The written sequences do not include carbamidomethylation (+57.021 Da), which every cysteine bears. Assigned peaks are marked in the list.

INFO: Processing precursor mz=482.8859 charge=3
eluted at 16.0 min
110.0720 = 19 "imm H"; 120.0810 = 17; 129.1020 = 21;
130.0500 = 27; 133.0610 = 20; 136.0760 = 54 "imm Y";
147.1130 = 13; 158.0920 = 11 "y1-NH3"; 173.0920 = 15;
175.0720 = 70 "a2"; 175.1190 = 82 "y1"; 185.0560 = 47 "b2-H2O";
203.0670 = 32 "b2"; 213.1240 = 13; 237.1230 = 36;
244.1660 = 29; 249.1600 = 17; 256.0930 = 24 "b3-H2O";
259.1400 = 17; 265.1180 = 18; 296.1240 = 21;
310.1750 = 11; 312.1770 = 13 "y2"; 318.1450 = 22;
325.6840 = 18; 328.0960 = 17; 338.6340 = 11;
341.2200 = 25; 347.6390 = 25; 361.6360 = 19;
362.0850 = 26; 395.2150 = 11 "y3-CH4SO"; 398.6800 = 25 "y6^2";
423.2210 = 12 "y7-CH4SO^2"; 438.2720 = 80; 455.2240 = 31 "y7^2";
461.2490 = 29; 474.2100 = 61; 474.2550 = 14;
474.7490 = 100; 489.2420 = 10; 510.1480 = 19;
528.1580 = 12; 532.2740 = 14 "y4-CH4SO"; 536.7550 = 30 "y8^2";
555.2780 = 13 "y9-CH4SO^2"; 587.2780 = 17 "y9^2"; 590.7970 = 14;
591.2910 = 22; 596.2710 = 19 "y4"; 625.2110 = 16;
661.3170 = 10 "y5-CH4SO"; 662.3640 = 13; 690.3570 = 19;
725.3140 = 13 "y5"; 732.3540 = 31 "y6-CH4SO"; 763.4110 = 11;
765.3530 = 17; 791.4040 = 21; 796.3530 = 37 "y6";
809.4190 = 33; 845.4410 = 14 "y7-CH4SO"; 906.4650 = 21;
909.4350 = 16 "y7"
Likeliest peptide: DSATYLAEHM[Oxidation]HR [0.99]
Modifications: oxidation on M10
Monoisotopic mass: 1445.6358 Da
Matched intensity: 40%
Bond coverage: 9 of 11
Order not shown by the fragments: D1-S2, H9-M10

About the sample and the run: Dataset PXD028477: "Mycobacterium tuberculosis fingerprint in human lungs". Species listed for the study: Homo sapiens and Mycobacterium tuberculosis H37Rv. Peptides were generated by digestion with trypsin. MS instrument: Q Exactive HF-X.